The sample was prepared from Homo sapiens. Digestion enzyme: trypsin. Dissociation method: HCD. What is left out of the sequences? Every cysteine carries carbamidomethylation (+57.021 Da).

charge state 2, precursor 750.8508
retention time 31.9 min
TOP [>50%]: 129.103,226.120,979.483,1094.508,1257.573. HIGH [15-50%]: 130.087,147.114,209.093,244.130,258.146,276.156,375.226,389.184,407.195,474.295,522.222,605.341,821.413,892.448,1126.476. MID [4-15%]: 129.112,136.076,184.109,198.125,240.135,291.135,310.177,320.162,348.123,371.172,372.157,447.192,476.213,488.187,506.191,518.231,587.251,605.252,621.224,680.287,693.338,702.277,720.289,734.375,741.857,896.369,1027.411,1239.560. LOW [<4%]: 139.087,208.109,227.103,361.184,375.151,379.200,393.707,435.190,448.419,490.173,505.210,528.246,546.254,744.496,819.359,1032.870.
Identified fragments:
- 129.103: y1-H2O
- 130.087: y1-NH3
- 136.076: immonium Y
- 147.114: y1
- 226.120: b2-H2O
- 227.103: b2-NH3
- 244.130: b2
- 258.146: y2-H2O
- 276.156: y2
- 348.123: int(SEM)
- 375.151: int(SASE)
- 375.226: y3
- 379.200: a3
- 389.184: b3-H2O
- 407.195: b3
- 447.192: int(SEMV)
- 474.295: y4
- 522.222: b4
- 605.341: y5
- 680.287: b6
- 693.338: y12++
- 734.375: y6
- 821.413: y7
- 892.448: y8
- 896.369: b8
- 979.483: y9
- 1027.411: b9
- 1094.508: y10
- 1126.476: b10
- 1239.560: y11-H2O
- 1257.573: y11
Peptide: DKYDSASEMVVEK, probability 99%
Modified residues: none
Molecular formula: C63H101N15O25S
Precursor error: +3.8 ppm
Matched intensity: 80%